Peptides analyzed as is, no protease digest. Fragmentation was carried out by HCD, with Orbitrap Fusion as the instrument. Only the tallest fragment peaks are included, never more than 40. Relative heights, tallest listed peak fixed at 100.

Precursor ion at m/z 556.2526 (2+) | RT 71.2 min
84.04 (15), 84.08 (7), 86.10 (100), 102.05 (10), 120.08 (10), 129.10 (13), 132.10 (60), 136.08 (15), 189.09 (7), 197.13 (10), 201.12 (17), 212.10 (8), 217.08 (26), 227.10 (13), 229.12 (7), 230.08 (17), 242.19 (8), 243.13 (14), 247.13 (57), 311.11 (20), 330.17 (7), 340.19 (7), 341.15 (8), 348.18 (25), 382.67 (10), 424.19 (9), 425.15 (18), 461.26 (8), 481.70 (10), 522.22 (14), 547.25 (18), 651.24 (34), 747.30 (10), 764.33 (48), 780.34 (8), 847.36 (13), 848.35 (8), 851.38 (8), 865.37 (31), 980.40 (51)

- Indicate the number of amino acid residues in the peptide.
  Its length is 9 residues.

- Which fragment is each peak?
  132.10 (y1); 247.13 (y2); 348.18 (y3); 461.26 (y4); 311.11 (b2); 425.15 (b3); 651.24 (b5); 764.33 (b6); 865.37 (b7); 980.40 (b8); 229.12 (y2-H2O); 330.17 (y3-H2O); 747.30 (b6-NH3); 847.36 (b7-H2O); 848.35 (b7-NH3); 547.25 (precursor-H2O++); 189.09 (int TD-CO); 212.10 (int NP); 217.08 (int TD); 227.10 (int PE); 243.13 (int EL); 340.19 (int PEL); 341.15 (int NPE); 84.04 (E-H2O immonium); 86.10 (L/I immonium); 102.05 (E immonium); 136.08 (Y immonium)

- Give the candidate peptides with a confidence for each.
  YM[Oxidation]NPELTDL
Reliability: secure, 99%

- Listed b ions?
  b2, b3, b5, b6, b7 and b8.